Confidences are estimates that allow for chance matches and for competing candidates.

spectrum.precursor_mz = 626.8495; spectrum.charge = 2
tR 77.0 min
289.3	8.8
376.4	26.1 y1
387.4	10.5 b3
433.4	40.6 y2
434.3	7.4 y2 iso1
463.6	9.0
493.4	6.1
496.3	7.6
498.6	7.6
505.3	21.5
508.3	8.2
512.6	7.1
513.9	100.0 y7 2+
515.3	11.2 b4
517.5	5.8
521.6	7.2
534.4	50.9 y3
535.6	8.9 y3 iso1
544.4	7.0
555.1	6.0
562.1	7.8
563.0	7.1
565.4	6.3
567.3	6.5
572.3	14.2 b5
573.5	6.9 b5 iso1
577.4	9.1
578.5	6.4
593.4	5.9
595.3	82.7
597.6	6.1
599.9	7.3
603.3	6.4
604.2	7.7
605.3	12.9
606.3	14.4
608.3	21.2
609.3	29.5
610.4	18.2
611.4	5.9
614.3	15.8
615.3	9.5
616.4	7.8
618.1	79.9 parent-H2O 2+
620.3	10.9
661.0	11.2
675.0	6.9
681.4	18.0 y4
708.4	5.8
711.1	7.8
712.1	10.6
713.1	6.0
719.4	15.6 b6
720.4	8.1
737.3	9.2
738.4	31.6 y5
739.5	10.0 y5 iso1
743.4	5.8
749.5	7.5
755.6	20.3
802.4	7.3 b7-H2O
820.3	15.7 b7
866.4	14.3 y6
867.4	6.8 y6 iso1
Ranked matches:
- IIC[+57.0215]QGFTGK[+229.1629] [99%]
Modifications: carbamidomethylation on C3 and a TMT 6/10/11-plex tag on K9; Monoisotopic mass: 1251.6848 Da; Precursor mass error: -0.3 ppm; Share of listed intensity explained: 48%; Cleavages seen: 7 of 8; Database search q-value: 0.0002; Protein match: Succinate--CoA ligase [ADP/GDP-forming] subunit alpha, mitochondrial (Suclg1, Q9WUM5); Organism: Mus musculus; Neutral mass: 1251.684 Da; Order taken from the database: none

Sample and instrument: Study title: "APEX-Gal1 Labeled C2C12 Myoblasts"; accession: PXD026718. The sample material stems from Mus musculus. Sample details: strain: C2C12; material: myoblast cells; treatment: APEX-galectin-1 proximity labeling; extract: streptavidin enrichment of biotinylated proteins. Digestion enzyme: trypsin. Spectra were acquired by CID fragmentation; the instrument was Orbitrap Fusion. The fragment scans are low resolution (about ±0.5 m/z).